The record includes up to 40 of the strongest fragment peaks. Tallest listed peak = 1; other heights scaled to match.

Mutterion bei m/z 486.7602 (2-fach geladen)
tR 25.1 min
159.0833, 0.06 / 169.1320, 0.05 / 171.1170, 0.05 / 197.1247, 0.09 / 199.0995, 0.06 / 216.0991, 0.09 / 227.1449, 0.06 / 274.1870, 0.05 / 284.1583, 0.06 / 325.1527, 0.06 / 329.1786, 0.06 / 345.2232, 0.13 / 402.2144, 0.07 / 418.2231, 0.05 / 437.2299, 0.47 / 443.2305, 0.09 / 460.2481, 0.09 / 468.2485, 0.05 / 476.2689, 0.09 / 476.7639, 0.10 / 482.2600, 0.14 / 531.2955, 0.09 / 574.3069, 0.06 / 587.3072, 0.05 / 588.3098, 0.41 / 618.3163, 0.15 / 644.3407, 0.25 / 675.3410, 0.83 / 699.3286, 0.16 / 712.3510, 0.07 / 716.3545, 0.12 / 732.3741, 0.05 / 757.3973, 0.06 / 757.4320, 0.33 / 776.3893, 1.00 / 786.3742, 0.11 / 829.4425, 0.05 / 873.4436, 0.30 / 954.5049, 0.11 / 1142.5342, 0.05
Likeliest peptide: VPTGSADAVR (0.99)
Modifications: none; Theoretical neutral mass: 971.5036 Da; Precursor mass error: +2.3 ppm; Backbone bonds with an ion: 8 of 9; Precursor neutral mass: 971.506 Da; Residues whose order the peaks leave open: V9-R10
Peaks accounted for: 169.13: a2, 197.12: b2, 216.10: internal GSA, 274.19: y2, 345.22: y3, 437.23: y9++, 443.23: y4-NH3, 460.25: y4, 531.30: y5, 618.32: y6, 675.34: y7, 699.33: b8, 776.39: y8, 873.44: y9

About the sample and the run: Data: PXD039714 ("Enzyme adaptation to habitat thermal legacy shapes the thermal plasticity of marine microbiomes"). Experimental condition: organism: marine sediment microbial community; material: marine sediment proteome. Protein cleavage by trypsin. MS used: TripleTOF 5600.